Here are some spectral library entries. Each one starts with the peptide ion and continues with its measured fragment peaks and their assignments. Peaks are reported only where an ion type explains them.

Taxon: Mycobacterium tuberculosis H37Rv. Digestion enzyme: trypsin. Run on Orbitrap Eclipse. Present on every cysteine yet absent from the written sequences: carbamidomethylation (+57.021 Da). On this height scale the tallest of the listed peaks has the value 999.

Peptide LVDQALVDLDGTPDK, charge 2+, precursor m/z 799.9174
  129.10;388 = y_1-H2O
  147.11;213 = y_1
  185.16;972 = a_2
  195.15;393 = b_2-H2O
  213.16;399 = b_2
  315.13;418 = internal DQA
  328.19;322 = b_3
  359.19;999 = y_3
  428.22;159 = internal DQAL
  460.24;203 = y_4
  517.27;182 = y_5
  527.28;237 = b_5
  860.40;623 = y_8
  959.48;419 = y_9
  1072.55;554 = y_10
  1143.59;397 = y_11
Match probability: 0.99

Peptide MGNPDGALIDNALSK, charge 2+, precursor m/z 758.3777
  129.10;75 = y_1-H2O
  147.11;75 = y_1
  185.09;73 = internal PD-CO
  189.07;218 = b_2
  213.09;140 = internal PD
  234.15;283 = y_2
  303.11;408 = b_3
  341.15;194 = internal PDGA
  347.23;112 = y_3
  454.23;157 = internal PDGAL
  498.17;118 = b_5-NH3
  532.31;267 = y_5
  567.31;101 = internal PDGALI
  598.32;96 = y_12-H2O++
  607.33;885 = y_12++
  626.23;110 = b_7-NH3
  643.25;83 = b_7
  647.33;646 = y_6
  664.35;113 = y_13++
  749.37;87 = parent-H2O++
  749.88;109 = parent-H2O++ isotope
  756.33;74 = b_8
  760.42;689 = y_7
  873.51;691 = y_8
  944.54;214 = y_9
  1001.56;723 = y_10
  1116.59;355 = y_11
  1195.63;102 = y_12-H2O
  1213.64;999 = y_12
Match probability: 0.99

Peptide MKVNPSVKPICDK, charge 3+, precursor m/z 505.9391
  129.10;999 = y_1-H2O
  130.09;101 = y_1-NH3
  147.11;189 = y_1
  262.14;53 = y_2
  316.66;87 = y_5++
  371.17;76 = internal PIC
  422.17;213 = y_3
  486.20;130 = internal PICD
  522.28;426 = y_9++
  535.26;61 = y_4
  579.30;170 = y_10++
  628.84;74 = y_11++
  629.34;101 = y_11++ isotope
  632.31;689 = y_5
  692.88;83 = y_12++
  693.38;139 = y_12++ isotope
  760.40;133 = y_6
  946.51;70 = y_8
  1043.55;268 = y_9
Match probability: 0.99

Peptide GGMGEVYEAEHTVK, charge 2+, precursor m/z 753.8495
  129.10;257 = y_1-H2O
  130.09;159 = y_1-NH3
  136.08;152 = Imm-Y
  147.11;160 = y_1
  303.11;151 = b_4
  318.11;147 = internal MGE
  347.23;147 = y_3
  414.15;267 = b_5-H2O
  484.29;269 = y_4
  613.32;127 = y_5
  684.37;383 = y_6
  725.34;168 = y_13++
  795.39;127 = y_7-H2O
  813.40;256 = y_7
  958.45;160 = y_8-H2O
  976.47;999 = y_8
  1075.54;567 = y_9
  1261.61;354 = y_11
Match probability: 0.99